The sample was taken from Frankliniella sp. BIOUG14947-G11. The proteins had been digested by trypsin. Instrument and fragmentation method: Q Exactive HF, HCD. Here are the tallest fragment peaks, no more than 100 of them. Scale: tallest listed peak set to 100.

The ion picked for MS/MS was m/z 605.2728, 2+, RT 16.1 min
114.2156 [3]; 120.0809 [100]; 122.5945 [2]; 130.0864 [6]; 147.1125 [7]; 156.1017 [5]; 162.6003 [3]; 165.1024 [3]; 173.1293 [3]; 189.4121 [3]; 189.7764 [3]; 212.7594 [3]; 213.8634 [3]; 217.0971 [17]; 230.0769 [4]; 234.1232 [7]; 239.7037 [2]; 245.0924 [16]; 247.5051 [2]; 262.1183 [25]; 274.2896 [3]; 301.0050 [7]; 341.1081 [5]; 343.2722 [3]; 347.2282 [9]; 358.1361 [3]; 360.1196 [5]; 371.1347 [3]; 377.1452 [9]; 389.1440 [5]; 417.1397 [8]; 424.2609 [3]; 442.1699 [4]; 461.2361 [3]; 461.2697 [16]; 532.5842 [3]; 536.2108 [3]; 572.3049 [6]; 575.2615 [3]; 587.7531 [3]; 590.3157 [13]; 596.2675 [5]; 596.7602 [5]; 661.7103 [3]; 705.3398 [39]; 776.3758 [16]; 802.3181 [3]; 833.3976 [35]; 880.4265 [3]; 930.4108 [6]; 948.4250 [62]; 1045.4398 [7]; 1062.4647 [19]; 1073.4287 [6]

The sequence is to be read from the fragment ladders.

The precursor sits at m/z 605.2728 with charge 2+, so the neutral mass is 1208.531 Da.

y series from the C-terminal end, starting value H2O + H+ (19.018):
y1 147.1125: +128.0947 = K
y ion 347.2282: +200.1157 = a gap, perhaps L/I + S, or T + V
y ion 461.2697: +114.0415 = N
y ion 590.3157: +129.0460 = E
y ion 705.3398: +115.0241 = D
y ion 776.3758: +71.0360 = A
y ion 833.3976: +57.0218 = G
y ion 948.4250: +115.0274 = D
y ion 1062.4647: +114.0397 = N
Remainder from the last y ion to MH+: 147.07 = F

The b series goes from the N-terminus, and its starting value is a proton (1.007):
b2 262.1183: +261.1110 = a gap, perhaps F + N
b3 377.1452: +115.0269 = D

Reading, N- to C-terminus: FNDGADEN{200.1157}K (unresolved stretches are given as masses).

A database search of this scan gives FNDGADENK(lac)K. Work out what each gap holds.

200.1157 Da is K(lac), whose residues add up to 200.116.
Calculated mass 1208.531 Da; observed 1208.531 Da.

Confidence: very likely
Explained peaks: 120.0809 [F immonium], 130.0864 [y1-NH3], 147.1125 [y1], 230.0769 [ND internal], 234.1232 [a2], 245.0924 [b2-NH3], 262.1183 [b2], 347.2282 [y2], 358.1361 [NDGA internal], 360.1196 [b3-NH3], 377.1452 [b3], 417.1397 [b4-NH3], 461.2697 [y3], 572.3049 [y4-H2O], 590.3157 [y4], 596.2675 [prec-H2O^2], 596.7602 [prec-NH3^2], 705.3398 [y5], 776.3758 [y6], 833.3976 [y7], 930.4108 [y8-H2O], 948.4250 [y8], 1062.4647 [y9]